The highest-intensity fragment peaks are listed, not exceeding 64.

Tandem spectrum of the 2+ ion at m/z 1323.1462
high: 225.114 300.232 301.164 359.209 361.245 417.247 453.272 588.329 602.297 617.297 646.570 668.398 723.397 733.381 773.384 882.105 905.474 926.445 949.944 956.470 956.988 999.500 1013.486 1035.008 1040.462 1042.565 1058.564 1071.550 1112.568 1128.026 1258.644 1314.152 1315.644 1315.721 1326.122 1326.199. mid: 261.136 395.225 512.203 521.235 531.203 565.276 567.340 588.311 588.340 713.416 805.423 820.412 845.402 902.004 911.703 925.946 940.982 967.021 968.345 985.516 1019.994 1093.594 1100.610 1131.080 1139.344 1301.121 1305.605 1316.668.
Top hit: KENFTISFINTIYTMTSASSSFR
Assignment confidence: 60%
Could also be: anything else, probability 40%
Observed mass: 2644.278 Da
Annotation: y5-H2O+ = 565.28; b5-H2O+ = 602.30; b6+ = 733.38; b7+ = 820.41; y18++ = 1013.49; precursor-H2O++ = 1314.15

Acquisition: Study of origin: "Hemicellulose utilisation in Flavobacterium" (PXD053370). Derived from Flavobacterium sp. F52. Cleavage enzyme: trypsin. Measured on Orbitrap Fusion.